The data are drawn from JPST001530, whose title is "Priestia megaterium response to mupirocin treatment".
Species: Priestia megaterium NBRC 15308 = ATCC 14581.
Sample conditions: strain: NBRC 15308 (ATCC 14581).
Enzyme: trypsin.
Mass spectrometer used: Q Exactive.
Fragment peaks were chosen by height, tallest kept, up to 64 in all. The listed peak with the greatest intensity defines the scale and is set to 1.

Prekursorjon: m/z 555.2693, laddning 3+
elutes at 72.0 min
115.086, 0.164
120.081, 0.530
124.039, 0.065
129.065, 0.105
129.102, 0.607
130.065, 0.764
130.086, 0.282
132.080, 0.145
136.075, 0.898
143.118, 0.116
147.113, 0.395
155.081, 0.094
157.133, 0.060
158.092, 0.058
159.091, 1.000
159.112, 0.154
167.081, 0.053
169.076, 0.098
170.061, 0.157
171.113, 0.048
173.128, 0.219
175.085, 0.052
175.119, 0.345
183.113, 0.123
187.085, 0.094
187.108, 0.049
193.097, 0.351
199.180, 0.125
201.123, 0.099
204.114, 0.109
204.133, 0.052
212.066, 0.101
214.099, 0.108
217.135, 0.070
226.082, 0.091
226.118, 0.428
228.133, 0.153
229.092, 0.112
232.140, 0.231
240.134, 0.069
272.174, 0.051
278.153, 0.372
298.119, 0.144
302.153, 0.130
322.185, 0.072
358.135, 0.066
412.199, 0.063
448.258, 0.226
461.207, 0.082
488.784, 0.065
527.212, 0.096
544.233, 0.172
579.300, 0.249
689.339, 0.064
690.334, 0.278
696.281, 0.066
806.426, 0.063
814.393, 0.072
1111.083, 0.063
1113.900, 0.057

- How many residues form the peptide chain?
  It contains 14 residues.

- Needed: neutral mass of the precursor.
  The neutral mass is 1662.786 Da, from (m/z − 1.00728) × 3.

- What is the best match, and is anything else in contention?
  VSNNEWQVQMGIMK
Conf.: secure

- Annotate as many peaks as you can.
  129.102: y1-18, 130.086: y1-17, 147.113: y1, 159.091: Imm-W, 159.112: a2, 187.108: b2, 278.153: y2, 302.153: MGI internal, 358.135: NNE internal, 448.258: y4, 527.212: b5-17, 544.233: b5, 579.300: y5, 690.334: y6-17, 806.426: y7

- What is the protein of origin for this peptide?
  Endonuclease MutS2 (mutS2, A0A0B6AIR3), residues 663 to 676.

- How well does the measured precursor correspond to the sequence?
  We calculate m/z 555.2692, so the error is +0.2 ppm.